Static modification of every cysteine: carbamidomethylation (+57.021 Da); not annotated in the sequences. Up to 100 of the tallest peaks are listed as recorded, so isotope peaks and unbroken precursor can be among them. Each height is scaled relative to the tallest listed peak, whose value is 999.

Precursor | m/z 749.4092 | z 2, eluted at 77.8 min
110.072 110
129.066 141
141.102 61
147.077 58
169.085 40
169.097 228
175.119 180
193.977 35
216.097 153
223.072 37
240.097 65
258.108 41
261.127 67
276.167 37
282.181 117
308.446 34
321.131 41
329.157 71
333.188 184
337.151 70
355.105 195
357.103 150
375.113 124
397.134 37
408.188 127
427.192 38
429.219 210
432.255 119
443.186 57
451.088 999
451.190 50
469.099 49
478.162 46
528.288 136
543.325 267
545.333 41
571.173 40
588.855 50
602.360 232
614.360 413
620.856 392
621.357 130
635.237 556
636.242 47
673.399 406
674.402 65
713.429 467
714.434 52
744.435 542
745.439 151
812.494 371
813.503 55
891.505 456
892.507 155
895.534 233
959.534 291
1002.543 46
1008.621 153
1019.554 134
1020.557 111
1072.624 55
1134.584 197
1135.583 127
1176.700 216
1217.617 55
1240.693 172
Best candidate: EQPALM(ox)VVAPATVR
Assignment confidence: secure
Modified residues: oxidation on M6; Formula: C65H112N18O20S; Monoisotopic mass: 1496.8021 Da; Precursor error: +1.2 ppm; Intensity explained: 38%; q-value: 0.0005; From protein: SPOC domain-containing protein (CHLRE_03g155850v5, A0A2K3DW05); Observed mass: 1496.804 Da; Order taken from the database: E1-Q2, P3-A4, P10-V13
What each peak is:
mz,ion
713.429,y7
614.360,y6
620.856,y12++
812.494,y8
959.534,y9
543.325,y5
895.534,y9-CH4SO
1176.700,y12-CH4SO
429.219,int(PALM(ox))
175.119,y1
1008.621,y10-CH4SO
528.288,int(PALM(ox)V)
621.357,y12++ 13C
408.188,b4-H2O
282.181,int(PAL)
337.151,b3-H2O
240.097,b2-H2O
1072.624,y10
813.503,y8 13C
714.434,y7 13C
588.855,y12-CH4SO++
258.108,b2

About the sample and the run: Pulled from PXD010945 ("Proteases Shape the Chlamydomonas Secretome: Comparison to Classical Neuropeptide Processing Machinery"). Organism of origin: Chlamydomonas reinhardtii. Sample conditions: material: soluble secretome of mating gametes; extract: SDS-PAGE gel slice, tryptic digest. The proteins were cleaved with trypsin. Measurements were performed with Orbitrap Fusion as the instrument.